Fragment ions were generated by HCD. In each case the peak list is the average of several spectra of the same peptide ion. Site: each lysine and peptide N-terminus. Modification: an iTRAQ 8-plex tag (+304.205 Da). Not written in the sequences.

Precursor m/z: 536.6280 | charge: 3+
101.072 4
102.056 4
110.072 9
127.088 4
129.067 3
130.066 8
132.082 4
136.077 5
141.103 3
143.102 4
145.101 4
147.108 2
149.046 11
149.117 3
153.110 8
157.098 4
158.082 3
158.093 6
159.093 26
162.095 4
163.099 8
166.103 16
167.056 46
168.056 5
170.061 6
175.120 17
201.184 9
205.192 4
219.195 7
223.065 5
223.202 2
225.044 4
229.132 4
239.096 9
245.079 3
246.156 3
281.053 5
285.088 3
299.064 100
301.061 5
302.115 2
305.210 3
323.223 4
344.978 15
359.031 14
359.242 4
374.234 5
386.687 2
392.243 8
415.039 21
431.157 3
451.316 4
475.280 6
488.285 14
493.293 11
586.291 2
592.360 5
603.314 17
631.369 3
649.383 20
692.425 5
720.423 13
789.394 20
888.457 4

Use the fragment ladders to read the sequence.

Precursor m/z = 536.6280, charge = 3+, neutral mass = 1606.862 Da.

We read the y series from the C-terminus, starting from water plus a proton (19.018):
y1 175.120: +156.102 = R
y2 246.156: +71.036 = A
y3 359.242: +113.086 = L/I
y4 488.285: +129.043 = E
y5 603.314: +115.029 = D
y6 789.394: +186.080 = W
y7 888.457: +99.063 = V
Last y ion to MH+: 719.41 = a gap (residues unknown)

From a start of one proton (1.007), the b ions read from the N-terminal end:
b1 392.243: +391.236 = S with the terminal +304.21
b2 493.293: +101.050 = T
b3 592.360: +99.067 = V
b4 649.383: +57.023 = G
b5 720.423: +71.040 = A

The spectrum is assigned to STVGAVWDELAR, calculated mass 1606.862 Da. The steps do not tell L from I, so the letters chosen there are not shown by the ladders.

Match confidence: secure
Fragment assignments: {"102.056": "imm E", "158.093": "y1-NH3", "159.093": "imm W", "175.120": "y1", "229.132": "y2-NH3", "246.156": "y2", "305.210": "whole tag", "359.242": "y3", "386.687": "y6-NH3 2+", "392.243": "b1", "431.157": "internal WDE", "475.280": "b2-H2O", "488.285": "y4", "493.293": "b2", "586.291": "y5-NH3", "592.360": "b3", "603.314": "y5", "631.369": "b4-H2O", "649.383": "b4", "692.425": "a5", "720.423": "b5", "789.394": "y6", "888.457": "y7"}